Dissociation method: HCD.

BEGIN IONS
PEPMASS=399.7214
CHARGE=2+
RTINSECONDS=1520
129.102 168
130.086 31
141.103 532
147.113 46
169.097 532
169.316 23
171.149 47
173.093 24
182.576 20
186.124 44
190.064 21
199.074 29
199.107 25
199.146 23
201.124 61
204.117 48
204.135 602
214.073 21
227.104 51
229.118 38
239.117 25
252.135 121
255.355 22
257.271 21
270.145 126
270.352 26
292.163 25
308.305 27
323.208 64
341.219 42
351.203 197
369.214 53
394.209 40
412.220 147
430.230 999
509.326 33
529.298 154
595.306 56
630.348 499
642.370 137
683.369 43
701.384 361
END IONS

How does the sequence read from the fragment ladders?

The precursor at m/z 399.7214, charge 2+, has a neutral mass of 797.428 Da.

From a start of water plus a proton (19.018), the y ions read from the C-terminal end:
y1 147.113: +128.095 = K
y2 204.135: +57.022 = G
y4 430.230: +226.095 = possibly E + P (order not shown)
y5 529.298: +99.068 = V
y6 630.348: +101.050 = T
y7 701.384: +71.036 = A
Gap from the last y ion to MH+: 97.05 = P

b series, reading in from the N-terminus, initial value a proton (1.007):
b2 169.097: +168.090 = possibly A + P (order not shown)
b3 270.145: +101.048 = T
b4 369.214: +99.069 = V
b6 595.306: +226.092 = possibly E + P (order not shown)
Interval from the last b ion to the full peptide (MH+ less H2O): 185.12 = possibly G + K (order not shown)

Putting the steps together: PATV[226.092 Da]GK. This is not a full sequence.

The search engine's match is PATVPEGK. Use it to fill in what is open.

The gap of 226.092 is PE, calculated 226.095.
Calculated mass 797.428 Da; observed 797.428 Da.

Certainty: very high
Interpreted peaks: [(129.102, "y1-H2O"), (130.086, "y1-NH3"), (141.103, "a2"), (147.113, "y1"), (169.097, "b2"), (173.093, "internal AT"), (186.124, "y2-H2O"), (199.107, "internal PE-CO"), (201.124, "internal TV"), (204.135, "y2"), (227.104, "internal PE"), (252.135, "b3-H2O"), (270.145, "b3"), (341.219, "a4"), (351.203, "b4-H2O"), (369.214, "b4"), (412.220, "y4-H2O"), (430.230, "y4"), (529.298, "y5"), (595.306, "b6"), (630.348, "y6"), (683.369, "y7-H2O"), (701.384, "y7")]